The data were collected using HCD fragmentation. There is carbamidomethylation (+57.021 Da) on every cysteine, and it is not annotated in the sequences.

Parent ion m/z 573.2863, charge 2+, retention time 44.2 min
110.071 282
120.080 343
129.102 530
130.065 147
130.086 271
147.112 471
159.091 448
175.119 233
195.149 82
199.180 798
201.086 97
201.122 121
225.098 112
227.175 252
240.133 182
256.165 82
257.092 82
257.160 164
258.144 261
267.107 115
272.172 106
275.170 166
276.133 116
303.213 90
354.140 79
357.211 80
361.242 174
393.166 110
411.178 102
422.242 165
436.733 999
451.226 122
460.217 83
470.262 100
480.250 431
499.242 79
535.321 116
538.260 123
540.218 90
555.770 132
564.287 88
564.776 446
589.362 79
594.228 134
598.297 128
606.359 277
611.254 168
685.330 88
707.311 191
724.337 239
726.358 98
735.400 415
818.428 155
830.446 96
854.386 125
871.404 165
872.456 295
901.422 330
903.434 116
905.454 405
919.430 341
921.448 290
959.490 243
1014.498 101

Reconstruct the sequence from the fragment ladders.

With m/z 573.2863 and charge 2+, the precursor has a neutral mass of 1144.558 Da.

y series from the C-terminal end, starting value H2O + H+ (19.018):
y1 147.112: +128.094 = K
y2 275.170: +128.058 = Q
y3 422.242: +147.072 = F
y4 535.321: +113.079 = L/I
y5 606.359: +71.038 = A
y6 735.400: +129.041 = E
y7 872.456: +137.056 = H
y8 959.490: +87.034 = S
Remainder from the last y ion to MH+: 186.08 = W

The b ladder begins at 1.007 (a proton) and is read from the N-terminus:
b 411.178: +410.171 = an unassigned stretch
b 540.218: +129.040 = E
b 611.254: +71.036 = A
b 724.337: +113.083 = L/I
b 871.404: +147.067 = F
Remainder from the last b ion to MH+ minus water: 256.15 = tentatively K + Q, order unknown

The peptide matched here is WSHEALFQK; its mass is calculated as 1144.567 Da. The ladders do not distinguish L from I.

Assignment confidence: firm, 99%
Peak assignments: {"110.071": "immonium H", "120.080": "immonium F", "129.102": "y1-H2O", "130.086": "y1-NH3", "147.112": "y1", "159.091": "immonium W", "201.086": "internal EA", "225.098": "internal SH", "257.160": "y2-H2O", "258.144": "y2-NH3", "267.107": "internal HE", "275.170": "y2", "276.133": "internal FQ", "354.140": "internal SHE", "393.166": "b3-H2O", "411.178": "b3", "422.242": "y3", "436.733": "y7++", "451.226": "internal HEAL", "480.250": "y8++", "535.321": "y4", "540.218": "b4", "564.287": "p-H2O++", "564.776": "p-NH3++", "606.359": "y5", "611.254": "b5", "724.337": "b6", "735.400": "y6", "871.404": "b7", "872.456": "y7", "959.490": "y8"}